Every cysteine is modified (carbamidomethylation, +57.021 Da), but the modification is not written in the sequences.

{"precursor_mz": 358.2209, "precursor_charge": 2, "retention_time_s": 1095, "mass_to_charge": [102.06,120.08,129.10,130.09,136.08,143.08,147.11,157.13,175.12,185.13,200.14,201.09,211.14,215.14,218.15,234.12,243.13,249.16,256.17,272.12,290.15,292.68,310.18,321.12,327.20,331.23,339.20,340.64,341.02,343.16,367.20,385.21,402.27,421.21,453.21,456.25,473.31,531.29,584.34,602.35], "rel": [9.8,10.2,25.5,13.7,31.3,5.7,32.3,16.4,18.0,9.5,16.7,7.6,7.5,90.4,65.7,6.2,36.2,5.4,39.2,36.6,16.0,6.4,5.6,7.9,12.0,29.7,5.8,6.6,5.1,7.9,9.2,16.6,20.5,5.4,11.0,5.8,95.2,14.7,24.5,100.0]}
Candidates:
  IEAALAK | 99%
Precursor error: -0.5 ppm
Intensity explained: 80%
Bonds covered: 6 of 6
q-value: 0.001
Neutral mass: 714.427 Da
Order not fixed by the main ion series: none
Interpreted peaks: 102.06 -> imm E | 129.10 -> y1-H2O | 130.09 -> y1-NH3 | 143.08 -> internal AA | 147.11 -> y1 | 157.13 -> internal AL-CO | 185.13 -> internal AL | 200.14 -> y2-H2O | 201.09 -> internal EA | 215.14 -> a2 | 218.15 -> y2 | 243.13 -> b2 | 256.17 -> internal AAL | 272.12 -> internal EAA | 327.20 -> internal AALA | 331.23 -> y3 | 367.20 -> b4-H2O | 385.21 -> b4 | 402.27 -> y4 | 473.31 -> y5 | 584.34 -> y6-H2O | 602.35 -> y6

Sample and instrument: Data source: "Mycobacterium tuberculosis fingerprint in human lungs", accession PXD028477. Species listed for the study: Homo sapiens and Mycobacterium tuberculosis H37Rv. Digestion of the proteins employed trypsin. What were the spectra measured on? Q Exactive HF-X.